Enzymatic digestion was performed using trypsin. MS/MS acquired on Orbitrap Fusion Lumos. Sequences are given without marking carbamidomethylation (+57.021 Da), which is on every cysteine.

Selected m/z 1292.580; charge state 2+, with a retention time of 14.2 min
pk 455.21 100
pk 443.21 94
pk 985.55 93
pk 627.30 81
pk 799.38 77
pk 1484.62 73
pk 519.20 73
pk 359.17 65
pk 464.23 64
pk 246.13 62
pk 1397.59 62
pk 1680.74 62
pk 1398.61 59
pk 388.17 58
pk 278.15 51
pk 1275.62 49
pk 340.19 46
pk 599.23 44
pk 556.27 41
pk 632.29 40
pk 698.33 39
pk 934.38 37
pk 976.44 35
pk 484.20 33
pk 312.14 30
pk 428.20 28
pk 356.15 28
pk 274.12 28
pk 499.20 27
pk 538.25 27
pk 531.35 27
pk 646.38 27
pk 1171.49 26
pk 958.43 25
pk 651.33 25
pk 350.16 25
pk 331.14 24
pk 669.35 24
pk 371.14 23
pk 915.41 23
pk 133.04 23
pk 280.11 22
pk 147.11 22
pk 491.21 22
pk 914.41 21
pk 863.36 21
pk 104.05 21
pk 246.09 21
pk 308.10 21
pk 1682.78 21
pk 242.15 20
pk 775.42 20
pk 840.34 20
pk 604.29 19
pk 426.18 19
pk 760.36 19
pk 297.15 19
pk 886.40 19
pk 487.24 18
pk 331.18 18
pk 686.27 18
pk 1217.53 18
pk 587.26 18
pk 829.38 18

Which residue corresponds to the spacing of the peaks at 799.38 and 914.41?
Gap: 115.03 | Match: aspartate (D) | Residue mass: 115.03

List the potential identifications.
CLGGMLQGSPVSPEEQDTAYWMK
Match confidence: near certain, 99%

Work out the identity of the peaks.
| m/z | ion |
|---|---|
| 104.05 | imm. M |
| 133.04 | a1 |
| 147.11 | y1 |
| 242.15 | internal-LQ |
| 246.13 | a2 |
| 274.12 | b2 |
| 278.15 | y2 |
| 331.14 | b3 |
| 356.15 | internal-PEE |
| 359.17 | internal-LGGM |
| 388.17 | b4 |
| 464.23 | y3 |
| 484.20 | internal-PEEQ |
| 491.21 | a5 |
| 519.20 | b5 |
| 599.23 | internal-PEEQD |
| 604.29 | a6 |
| 627.30 | y4 |
| 632.29 | b6 |
| 698.33 | y5 |
| 760.36 | b7 |
| 799.38 | y6 |
| 886.40 | b9-H2O |
| 914.41 | y7 |
| 915.41 | y7+i |
| 1171.49 | y9 |
| 1397.59 | y11 |
| 1484.62 | y12 |
| 1680.74 | y14 |